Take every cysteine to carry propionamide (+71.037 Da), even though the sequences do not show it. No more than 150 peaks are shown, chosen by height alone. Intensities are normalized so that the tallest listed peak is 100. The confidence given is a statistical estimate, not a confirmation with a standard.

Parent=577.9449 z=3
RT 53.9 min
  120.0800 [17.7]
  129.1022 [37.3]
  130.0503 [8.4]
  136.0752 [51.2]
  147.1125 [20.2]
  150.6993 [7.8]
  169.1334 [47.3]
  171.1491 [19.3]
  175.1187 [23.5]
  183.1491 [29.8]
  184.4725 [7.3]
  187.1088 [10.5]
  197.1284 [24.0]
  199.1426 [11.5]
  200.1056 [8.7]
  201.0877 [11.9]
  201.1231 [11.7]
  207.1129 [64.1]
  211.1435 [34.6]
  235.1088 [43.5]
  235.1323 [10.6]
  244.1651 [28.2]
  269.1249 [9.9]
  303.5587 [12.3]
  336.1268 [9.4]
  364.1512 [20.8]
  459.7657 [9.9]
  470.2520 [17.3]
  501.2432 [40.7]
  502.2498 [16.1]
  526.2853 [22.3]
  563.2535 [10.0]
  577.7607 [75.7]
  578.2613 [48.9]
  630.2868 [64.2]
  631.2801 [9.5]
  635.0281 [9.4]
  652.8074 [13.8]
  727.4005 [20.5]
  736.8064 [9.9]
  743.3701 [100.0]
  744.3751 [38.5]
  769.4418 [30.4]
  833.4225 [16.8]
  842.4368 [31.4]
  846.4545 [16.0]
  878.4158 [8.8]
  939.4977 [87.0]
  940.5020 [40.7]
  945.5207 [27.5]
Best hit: AYEAQTEPVLEYYR - almost certain, 99%
Mods: none | Chemical formula: C79H114N18O26 | Mass error: -1.3 ppm | Bonds covered: 9 of 13 | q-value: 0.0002 | Taxon: Bos taurus
Peaks accounted for: y1 = 175.1187; y3 = 501.2432; y4 = 630.2868; y5 = 743.3701; y6 = 842.4368; y7 = 939.4977; y7++ = 470.2520; b2 = 235.1088; b3 = 364.1512; b5 = 563.2535; a2 = 207.1129; int PV-CO = 169.1334; int PV = 197.1284; int EA = 201.0877; Y immonium = 136.0752; y3 isotope = 502.2498; y5 isotope = 744.3751; y7 isotope = 940.5020

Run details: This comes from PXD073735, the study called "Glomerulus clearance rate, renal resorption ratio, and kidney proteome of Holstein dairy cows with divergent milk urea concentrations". The sample was prepared from Bos taurus. Sample conditions: strain: German Holstein; material: kidney cortex and medulla; medium: total mixed ration, 15% crude protein. For digestion, trypsin was used. Spectrometer: Q Exactive HF.